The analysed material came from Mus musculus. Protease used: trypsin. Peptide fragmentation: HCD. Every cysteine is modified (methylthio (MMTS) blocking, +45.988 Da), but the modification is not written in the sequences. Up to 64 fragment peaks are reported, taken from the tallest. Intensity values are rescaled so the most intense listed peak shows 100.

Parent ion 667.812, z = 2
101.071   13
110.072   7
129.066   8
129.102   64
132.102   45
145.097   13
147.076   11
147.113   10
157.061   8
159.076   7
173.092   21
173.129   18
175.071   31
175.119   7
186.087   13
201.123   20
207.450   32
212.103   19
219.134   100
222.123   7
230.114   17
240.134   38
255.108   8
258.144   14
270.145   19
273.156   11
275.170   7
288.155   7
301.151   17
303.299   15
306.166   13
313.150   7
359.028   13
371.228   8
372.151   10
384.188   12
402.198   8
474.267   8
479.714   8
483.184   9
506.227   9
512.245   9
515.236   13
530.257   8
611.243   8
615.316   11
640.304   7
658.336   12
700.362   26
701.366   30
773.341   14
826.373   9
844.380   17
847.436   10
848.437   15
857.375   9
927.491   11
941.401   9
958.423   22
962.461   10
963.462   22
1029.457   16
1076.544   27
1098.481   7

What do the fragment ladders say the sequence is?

Given a precursor m/z of 667.812 and a charge of 2+, the neutral mass equals 1333.609 Da.

In the y series, reading runs from the C-terminus and begins at water plus a proton (19.018):
y1 132.102: +113.084 = L/I
y2 219.134: +87.032 = S
y3 306.166: +87.032 = S
Going from the last y ion to the whole peptide (MH+): 1028.45 = a stretch of undetermined residues

b series, read from the N-terminus, beginning at a proton (1.007):
b2 173.092: +172.085 = a gap (could be A + T, in either order)
b3 230.114: +57.022 = G
b4 301.151: +71.037 = A
b5 402.198: +101.047 = T
b6 530.257: +128.059 = Q
b8 773.341: +243.084 = a gap (could be D + Q, or E + N, or G + W, in either order)
b9 844.380: +71.039 = A
b10 958.423: +114.043 = N
b11 1029.457: +71.034 = A
MH+ less water exceeds the last b ion by 287.15, corresponding to a gap (could be M + R, in either order)

These steps get as far as [172.085 Da]GATQ[243.084 Da]ANASSL, leaving the gaps open. L is written for L/I.

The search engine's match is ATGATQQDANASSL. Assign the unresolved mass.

172.085 Da is AT, whose residues add up to 172.085.
243.084 Da is QD, whose residues add up to 243.086.
Its calculated mass is 1333.611 Da, and the precursor gives 1333.609.

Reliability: firm, 99%
Fragment matches: 101.071 -> imm(Q); 132.102 -> y1; 145.097 -> a2; 173.092 -> b2; 201.123 -> y2-H2O; 212.103 -> b3-H2O; 219.134 -> y2; 230.114 -> b3; 273.156 -> a4; 288.155 -> y3-H2O; 301.151 -> b4; 306.166 -> y3; 372.151 -> QQD internal; 384.188 -> b5-H2O; 402.198 -> b5; 512.245 -> b6-H2O; 530.257 -> b6; 640.304 -> b7-H2O; 773.341 -> b8; 826.373 -> b9-H2O; 844.380 -> b9; 941.401 -> b10-NH3; 958.423 -> b10; 1029.457 -> b11; 1098.481 -> b12-H2O